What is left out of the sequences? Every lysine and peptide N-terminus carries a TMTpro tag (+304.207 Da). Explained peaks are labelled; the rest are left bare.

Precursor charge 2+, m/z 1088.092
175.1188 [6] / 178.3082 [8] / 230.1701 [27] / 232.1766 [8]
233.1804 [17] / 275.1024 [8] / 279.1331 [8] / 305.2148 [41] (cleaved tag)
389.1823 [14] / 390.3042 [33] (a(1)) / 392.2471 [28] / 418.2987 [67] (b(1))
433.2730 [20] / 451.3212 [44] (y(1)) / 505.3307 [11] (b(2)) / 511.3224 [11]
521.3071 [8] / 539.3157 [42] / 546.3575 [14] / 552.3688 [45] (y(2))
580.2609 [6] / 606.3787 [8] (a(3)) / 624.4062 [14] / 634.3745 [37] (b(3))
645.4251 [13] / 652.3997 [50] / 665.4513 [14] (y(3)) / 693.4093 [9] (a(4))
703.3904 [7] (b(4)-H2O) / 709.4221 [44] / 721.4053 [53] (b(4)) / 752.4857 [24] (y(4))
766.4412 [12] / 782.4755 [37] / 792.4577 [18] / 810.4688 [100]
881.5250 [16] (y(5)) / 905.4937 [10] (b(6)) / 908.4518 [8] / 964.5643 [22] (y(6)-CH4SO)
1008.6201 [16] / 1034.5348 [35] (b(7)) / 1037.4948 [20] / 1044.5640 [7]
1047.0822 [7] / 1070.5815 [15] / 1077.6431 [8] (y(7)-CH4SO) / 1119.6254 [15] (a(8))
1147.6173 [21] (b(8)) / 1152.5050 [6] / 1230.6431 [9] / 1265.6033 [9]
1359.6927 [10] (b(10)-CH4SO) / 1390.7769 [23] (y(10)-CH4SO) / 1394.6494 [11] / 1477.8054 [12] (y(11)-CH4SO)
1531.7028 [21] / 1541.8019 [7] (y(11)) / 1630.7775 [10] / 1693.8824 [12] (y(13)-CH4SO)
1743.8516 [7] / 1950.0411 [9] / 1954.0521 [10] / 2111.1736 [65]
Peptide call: ISESPSEIM[+15.9949]ESLTK (99%)
Explained intensity: 44%
Bonds covered: 12 of 13
Protein match: E3 ubiquitin-protein ligase HUWE1 (Huwe1, Q7TMY8)
Precursor neutral mass: 2174.169 Da
Order taken from the database: P5-S6

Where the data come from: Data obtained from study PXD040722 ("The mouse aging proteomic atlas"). The sample was prepared from Mus musculus. Sample conditions: strain: C57BL/6J; genotype: wild type; mixed in run: ages 6, 15, 24 and 30 months. Enzyme used for proteolysis: trypsin. Acquisition was done on Orbitrap Fusion Lumos.